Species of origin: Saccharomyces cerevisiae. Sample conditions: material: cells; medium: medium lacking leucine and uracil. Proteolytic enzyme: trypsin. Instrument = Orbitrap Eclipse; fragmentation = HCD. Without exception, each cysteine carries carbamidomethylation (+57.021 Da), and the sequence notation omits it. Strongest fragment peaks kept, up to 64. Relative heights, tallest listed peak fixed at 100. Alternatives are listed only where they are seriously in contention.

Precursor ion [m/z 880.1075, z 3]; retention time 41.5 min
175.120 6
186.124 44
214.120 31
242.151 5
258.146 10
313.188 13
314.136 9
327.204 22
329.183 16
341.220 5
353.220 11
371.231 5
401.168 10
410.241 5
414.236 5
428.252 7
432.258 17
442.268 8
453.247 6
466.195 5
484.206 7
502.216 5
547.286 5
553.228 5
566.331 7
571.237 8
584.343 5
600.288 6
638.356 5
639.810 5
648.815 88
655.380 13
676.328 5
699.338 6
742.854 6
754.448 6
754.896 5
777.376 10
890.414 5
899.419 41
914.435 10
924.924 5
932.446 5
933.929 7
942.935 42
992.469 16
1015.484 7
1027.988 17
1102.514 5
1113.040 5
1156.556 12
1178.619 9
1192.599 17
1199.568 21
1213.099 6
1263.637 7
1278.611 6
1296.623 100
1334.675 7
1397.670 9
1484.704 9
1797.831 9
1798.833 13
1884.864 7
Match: NVLSK[Acetyl]AVSPTDSTPPSTHTEDSK[Acetyl]R (prob. 90%)
Modifications: acetylation on K5 and acetylation on K23
Monoisotopic mass: 2637.2882 Da
Bonds covered: 19 of 23
Order not fixed by the main ion series: N1-V2, P9-D11, S22-K23
Peak identities:
175.120,y1
432.258,y3
547.286,y4
676.328,y5
777.376,y6
914.435,y7
1015.484,y8
1102.514,y9
1199.568,y10
600.288,y10^2
1296.623,y11
648.815,y11^2
1397.670,y12
699.338,y12^2
1484.704,y13
742.854,y13^2
1797.831,y16
899.419,y16^2
1884.864,y17
942.935,y17^2
992.469,y18^2
1027.988,y19^2
1113.040,y20^2
1156.556,y21^2
1213.099,y22^2
214.120,b2
327.204,b3
414.236,b4
584.343,b5
655.380,b6
754.448,b7
1278.611,y11-H2O
639.810,y11-H2O^2
890.414,y16-H2O^2
933.929,y17-H2O^2
566.331,b5-H2O
638.356,b6-NH3
186.124,a2
242.151,internal K[Acetyl]A
258.146,internal SK[Acetyl]
314.136,internal PTD
329.183,internal SK[Acetyl]A
341.220,internal K[Acetyl]AV
353.220,internal LSK[Acetyl]-H2O
371.231,internal LSK[Acetyl]
401.168,internal SPTD
428.252,internal SK[Acetyl]AV
442.268,internal LSK[Acetyl]A
502.216,internal EDSK[Acetyl]
1798.833,y16+i